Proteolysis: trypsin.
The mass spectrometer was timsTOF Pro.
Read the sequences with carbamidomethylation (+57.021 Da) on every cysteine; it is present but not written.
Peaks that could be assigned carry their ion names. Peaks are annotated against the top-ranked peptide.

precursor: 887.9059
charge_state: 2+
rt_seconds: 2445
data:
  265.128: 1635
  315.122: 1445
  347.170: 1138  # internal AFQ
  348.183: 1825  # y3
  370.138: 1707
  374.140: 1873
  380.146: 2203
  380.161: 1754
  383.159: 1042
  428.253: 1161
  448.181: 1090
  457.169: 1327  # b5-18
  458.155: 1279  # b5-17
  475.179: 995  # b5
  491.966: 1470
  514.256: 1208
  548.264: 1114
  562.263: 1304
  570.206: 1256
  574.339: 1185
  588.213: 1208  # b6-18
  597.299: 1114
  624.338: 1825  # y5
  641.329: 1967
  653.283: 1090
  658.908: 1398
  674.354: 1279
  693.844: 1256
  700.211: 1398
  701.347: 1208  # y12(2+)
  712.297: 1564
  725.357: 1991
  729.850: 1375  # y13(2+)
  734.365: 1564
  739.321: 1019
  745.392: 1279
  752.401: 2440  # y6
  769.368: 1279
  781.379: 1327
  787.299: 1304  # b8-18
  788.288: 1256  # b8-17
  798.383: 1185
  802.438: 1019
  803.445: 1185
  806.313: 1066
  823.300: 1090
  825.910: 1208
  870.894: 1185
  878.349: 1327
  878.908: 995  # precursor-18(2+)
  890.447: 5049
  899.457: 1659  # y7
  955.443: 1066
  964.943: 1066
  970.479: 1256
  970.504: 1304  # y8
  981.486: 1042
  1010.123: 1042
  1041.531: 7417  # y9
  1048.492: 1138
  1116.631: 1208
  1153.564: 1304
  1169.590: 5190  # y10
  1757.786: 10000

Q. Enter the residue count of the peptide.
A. 16 residues in total.

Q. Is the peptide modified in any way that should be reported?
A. No modification to report.

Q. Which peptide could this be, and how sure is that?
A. SNDGTMQAAFQYLNSK
Match confidence: secure
Next best: nothing close

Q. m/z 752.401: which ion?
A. At m/z 752.401 the ion is y6, which denotes the last 6 residues (QYLNSK), charge 1+.

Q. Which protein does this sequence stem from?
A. TonB-dependent receptor (CCNA_02895, A0A0H3CBQ7), residues 301 to 316.

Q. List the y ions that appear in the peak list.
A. y3, y5, y6, y7, y8, y9, y10, y12 and y13.